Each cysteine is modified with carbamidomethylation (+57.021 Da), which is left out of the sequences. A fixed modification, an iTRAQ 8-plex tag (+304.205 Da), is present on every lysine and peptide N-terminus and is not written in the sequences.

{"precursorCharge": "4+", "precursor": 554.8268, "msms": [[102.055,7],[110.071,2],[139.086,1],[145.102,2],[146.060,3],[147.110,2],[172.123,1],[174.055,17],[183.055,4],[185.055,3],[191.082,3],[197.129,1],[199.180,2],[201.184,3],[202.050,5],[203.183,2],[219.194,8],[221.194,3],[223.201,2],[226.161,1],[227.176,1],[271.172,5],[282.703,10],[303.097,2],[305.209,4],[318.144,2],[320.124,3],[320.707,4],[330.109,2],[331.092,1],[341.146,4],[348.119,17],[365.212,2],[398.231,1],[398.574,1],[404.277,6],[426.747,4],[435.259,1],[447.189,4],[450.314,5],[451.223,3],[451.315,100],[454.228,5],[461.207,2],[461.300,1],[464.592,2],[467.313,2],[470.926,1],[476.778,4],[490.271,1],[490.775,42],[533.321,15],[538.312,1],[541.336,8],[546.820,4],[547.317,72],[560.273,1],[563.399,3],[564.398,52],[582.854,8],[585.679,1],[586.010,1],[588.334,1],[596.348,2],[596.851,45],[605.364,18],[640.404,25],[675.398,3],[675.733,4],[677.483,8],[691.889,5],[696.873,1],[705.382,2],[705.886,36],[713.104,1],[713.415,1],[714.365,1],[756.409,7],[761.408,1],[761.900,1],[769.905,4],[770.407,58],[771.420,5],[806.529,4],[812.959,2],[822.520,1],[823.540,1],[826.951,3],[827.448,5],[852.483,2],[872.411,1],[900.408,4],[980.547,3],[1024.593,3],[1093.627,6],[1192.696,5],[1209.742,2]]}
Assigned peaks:
102.055	immonium E
110.071	immonium H
197.129	internal VP
199.180	internal LI-CO
226.161	y1++
227.176	internal LI
271.172	b2++
282.703	y2++
305.209	tag ion
318.144	internal VW(+31.99)
320.124	internal W(+31.99)E-CO
320.707	b3++
330.109	internal W(+31.99)E-H2O
341.146	internal PDQ
348.119	internal W(+31.99)E
404.277	b1+
426.747	b5++
447.189	internal VW(+31.99)E
451.315	y1+
454.228	internal PDQL
490.775	b6++
538.312	b7-H2O++
541.336	b2+
547.317	b7++
560.273	internal LVW(+31.99)E
564.398	y2+
588.334	b8-NH3++
596.851	b8++
640.404	b3+
677.483	y3+
696.873	b9-H2O++
705.886	b9++
761.408	b10-H2O++
761.900	b10-NH3++
770.407	b10++
806.529	y4+
826.951	b11++
827.448	b11++ isotope
852.483	b5+
980.547	b6+
1024.593	y5+
1093.627	b7+
1192.696	b8+
Likeliest peptide: VHVPDQLVW(+31.99)ELIK [good]
Theoretical neutral mass: 2215.2826 Da | Cleavages seen: 11 of 12 | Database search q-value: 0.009 | Species: Phaeodactylum tricornutum | Order not shown by the fragments: P4-D5

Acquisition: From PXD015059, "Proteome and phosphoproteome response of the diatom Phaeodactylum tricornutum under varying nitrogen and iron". The sample under study is from Phaeodactylum tricornutum. Peptides were produced with trypsin as the protease. Mass spectrometer: LTQ Orbitrap Velos.